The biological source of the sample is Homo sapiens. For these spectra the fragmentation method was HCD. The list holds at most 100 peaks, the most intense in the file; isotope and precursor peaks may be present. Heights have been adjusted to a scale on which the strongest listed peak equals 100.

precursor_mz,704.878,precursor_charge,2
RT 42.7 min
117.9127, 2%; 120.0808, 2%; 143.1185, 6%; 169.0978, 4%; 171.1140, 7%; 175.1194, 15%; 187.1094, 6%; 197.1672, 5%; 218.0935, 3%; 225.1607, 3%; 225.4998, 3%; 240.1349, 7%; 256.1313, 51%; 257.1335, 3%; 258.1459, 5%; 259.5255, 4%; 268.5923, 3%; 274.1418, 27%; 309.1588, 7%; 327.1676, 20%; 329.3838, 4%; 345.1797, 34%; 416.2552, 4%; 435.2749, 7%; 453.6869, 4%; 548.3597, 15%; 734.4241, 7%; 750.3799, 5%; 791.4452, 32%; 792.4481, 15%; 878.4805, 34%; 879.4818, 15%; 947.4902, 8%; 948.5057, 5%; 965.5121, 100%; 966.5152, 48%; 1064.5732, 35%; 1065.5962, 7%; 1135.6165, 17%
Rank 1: SSVAVSSGGELFLR (0.98)
Modified residues: none
Formula: C61H101N17O21
Bonds covered: 9 of 13
Ions assigned: 175.1194: y1 +R, 435.2749: y3 +FL, 548.3597: y4 +L, 734.4241: y6 +GE, 791.4452: y7 +G, 878.4805: y8 +S, 965.5121: y9 +S, 1064.5732: y10 +V, 1135.6165: y11 +A, 274.1418: b3 +SSV, 345.1797: b4 +A, 256.1313: b3-H2O, 327.1676: b4-H2O, 143.1185: int VA-CO, 169.0978: int SV-H2O, 171.1140: int VA, 187.1094: int SV, 240.1349: int SVA-H2O, 258.1459: int SVA, 120.0808: imm(F), 257.1335: b3-H2O+i, 792.4481: y7+i, 879.4818: y8+i, 966.5152: y9+i